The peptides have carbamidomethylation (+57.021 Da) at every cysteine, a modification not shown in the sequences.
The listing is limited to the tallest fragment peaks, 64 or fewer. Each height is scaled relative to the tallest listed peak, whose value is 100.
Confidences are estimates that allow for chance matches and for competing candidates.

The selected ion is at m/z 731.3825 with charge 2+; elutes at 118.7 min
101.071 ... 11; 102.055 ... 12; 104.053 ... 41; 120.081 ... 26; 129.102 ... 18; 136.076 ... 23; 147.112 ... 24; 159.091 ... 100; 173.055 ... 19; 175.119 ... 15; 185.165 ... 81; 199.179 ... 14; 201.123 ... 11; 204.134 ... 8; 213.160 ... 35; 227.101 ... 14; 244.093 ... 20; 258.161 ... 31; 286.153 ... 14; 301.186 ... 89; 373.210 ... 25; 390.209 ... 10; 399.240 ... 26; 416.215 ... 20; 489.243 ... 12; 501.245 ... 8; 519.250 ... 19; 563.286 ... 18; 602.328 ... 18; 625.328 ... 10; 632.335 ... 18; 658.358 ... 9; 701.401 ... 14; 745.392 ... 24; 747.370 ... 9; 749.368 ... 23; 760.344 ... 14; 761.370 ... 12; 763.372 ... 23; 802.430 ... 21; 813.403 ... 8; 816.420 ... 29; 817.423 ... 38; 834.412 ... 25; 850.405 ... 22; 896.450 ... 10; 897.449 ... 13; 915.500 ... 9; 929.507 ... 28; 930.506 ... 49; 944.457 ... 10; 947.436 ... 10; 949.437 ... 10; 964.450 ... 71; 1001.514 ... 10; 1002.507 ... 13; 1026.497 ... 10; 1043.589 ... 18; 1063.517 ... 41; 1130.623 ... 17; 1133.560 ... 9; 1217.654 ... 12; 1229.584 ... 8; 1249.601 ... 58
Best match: VIWVNTWFDPGK
Reliability: 99%
Chemical formula: C72H100N16O17 | Measured neutral mass: 1460.750 Da | Order taken from the database: V1-I2
Fragment assignments: 120.081 Imm-F, 129.102 y1-H2O, 147.112 y1, 159.091 Imm-W, 185.165 a2, 204.134 y2, 213.160 b2, 258.161 int. WV-CO, 286.153 int. WV, 301.186 y3, 399.240 b3, 416.215 y4, 501.245 int. WVNT, 563.286 y5, 749.368 y6, 850.405 y7, 947.436 y8-NH3, 964.450 y8, 1063.517 y9, 1249.601 y10
Likely also present: DGASSLLDVLDAQR, 2+, precursor 730.37. Ions: 173.055 b2, 175.119 y1, 244.093 b3, 489.243 y4, 602.328 y5, 816.420 y7, 929.507 y8

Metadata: Digest: trypsin. Spectra were recorded on Orbitrap Exploris 480 using HCD fragmentation.